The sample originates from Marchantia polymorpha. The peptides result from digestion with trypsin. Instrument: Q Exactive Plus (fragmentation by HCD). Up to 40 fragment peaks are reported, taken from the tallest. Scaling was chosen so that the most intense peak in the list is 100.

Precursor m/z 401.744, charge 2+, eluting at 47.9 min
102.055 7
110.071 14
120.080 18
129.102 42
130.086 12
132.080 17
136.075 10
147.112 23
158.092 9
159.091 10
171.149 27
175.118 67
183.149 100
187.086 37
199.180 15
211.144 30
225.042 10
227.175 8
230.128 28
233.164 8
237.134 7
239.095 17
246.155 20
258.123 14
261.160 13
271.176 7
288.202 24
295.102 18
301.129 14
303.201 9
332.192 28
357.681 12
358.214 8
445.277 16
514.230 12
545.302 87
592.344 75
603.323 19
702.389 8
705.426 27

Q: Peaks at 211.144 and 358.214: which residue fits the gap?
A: Spacing 147.070 -> phenylalanine (F), residue mass 147.068.

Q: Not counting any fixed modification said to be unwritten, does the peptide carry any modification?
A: Nope.

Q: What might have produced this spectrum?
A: PIFLGQK [99%]

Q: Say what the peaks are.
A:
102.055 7 n/a
110.071 14 n/a
120.080 18 immonium F
129.102 42 y1-H2O
130.086 12 y1-NH3
132.080 17 n/a
136.075 10 n/a
147.112 23 y1
158.092 9 n/a
159.091 10 n/a
171.149 27 n/a
175.118 67 n/a
183.149 100 a2
187.086 37 n/a
199.180 15 n/a
211.144 30 b2
225.042 10 n/a
227.175 8 n/a
230.128 28 n/a
233.164 8 n/a
237.134 7 n/a
239.095 17 n/a
246.155 20 n/a
258.123 14 n/a
261.160 13 n/a
271.176 7 n/a
288.202 24 n/a
295.102 18 n/a
301.129 14 n/a
303.201 9 n/a
332.192 28 y3
357.681 12 n/a
358.214 8 b3
445.277 16 y4
514.230 12 n/a
545.302 87 n/a
592.344 75 y5
603.323 19 n/a
702.389 8 n/a
705.426 27 y6

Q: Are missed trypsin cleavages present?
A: There are none.

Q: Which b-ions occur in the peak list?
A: b2 and b3.

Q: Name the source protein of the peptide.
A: Probable alanine--tRNA ligase, chloroplastic (AXG93_1864s1150, A0A176WPA5), residues 131 to 137 (shared; other genes: 1).